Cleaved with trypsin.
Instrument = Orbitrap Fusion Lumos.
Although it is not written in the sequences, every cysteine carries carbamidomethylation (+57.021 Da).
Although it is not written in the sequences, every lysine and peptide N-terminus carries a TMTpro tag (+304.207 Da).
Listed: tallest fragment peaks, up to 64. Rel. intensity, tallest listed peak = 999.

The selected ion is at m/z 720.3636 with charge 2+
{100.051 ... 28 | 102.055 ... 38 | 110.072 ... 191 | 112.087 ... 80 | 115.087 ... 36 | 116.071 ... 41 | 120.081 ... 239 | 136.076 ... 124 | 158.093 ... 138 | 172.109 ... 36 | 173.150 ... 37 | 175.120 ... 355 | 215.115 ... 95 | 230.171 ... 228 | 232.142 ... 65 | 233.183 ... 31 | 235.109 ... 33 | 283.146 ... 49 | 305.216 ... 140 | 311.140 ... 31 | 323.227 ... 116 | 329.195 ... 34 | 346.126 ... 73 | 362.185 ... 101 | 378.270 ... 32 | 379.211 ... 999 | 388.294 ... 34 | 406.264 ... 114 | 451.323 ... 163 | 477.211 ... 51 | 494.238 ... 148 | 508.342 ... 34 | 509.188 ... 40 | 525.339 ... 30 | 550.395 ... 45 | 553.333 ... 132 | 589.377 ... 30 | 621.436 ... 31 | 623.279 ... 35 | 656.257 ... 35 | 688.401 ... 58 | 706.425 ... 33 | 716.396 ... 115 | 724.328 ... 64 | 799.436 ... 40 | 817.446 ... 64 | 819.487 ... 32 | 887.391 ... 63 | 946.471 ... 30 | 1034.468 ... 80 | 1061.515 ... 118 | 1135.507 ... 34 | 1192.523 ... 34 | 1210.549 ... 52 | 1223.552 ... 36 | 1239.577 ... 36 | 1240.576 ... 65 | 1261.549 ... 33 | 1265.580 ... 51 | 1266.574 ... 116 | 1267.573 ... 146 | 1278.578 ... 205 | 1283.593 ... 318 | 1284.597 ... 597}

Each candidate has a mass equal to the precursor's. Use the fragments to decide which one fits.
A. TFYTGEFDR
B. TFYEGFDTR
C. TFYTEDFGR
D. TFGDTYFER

Option C, TFYTEDFGR.

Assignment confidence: high
What each peak is: 102.055 = immonium E | 112.087 = immonium R-NH3 | 120.081 = immonium F | 136.076 = immonium Y | 158.093 = y1-NH3 | 175.120 = y1 | 215.115 = y2-NH3 | 232.142 = y2 | 283.146 = int FY-CO | 305.216 = tag ion | 311.140 = int FY | 346.126 = int TED | 362.185 = y3-NH3 | 378.270 = a1 | 379.211 = y3 | 406.264 = b1 | 477.211 = y4-NH3 | 494.238 = y4 | 509.188 = int YTED | 525.339 = a2 | 553.333 = b2 | 623.279 = y5 | 688.401 = a3 | 716.396 = b3 | 724.328 = y6 | 799.436 = b4-H2O | 817.446 = b4 | 887.391 = y7 | 1034.468 = y8 | 1061.515 = b6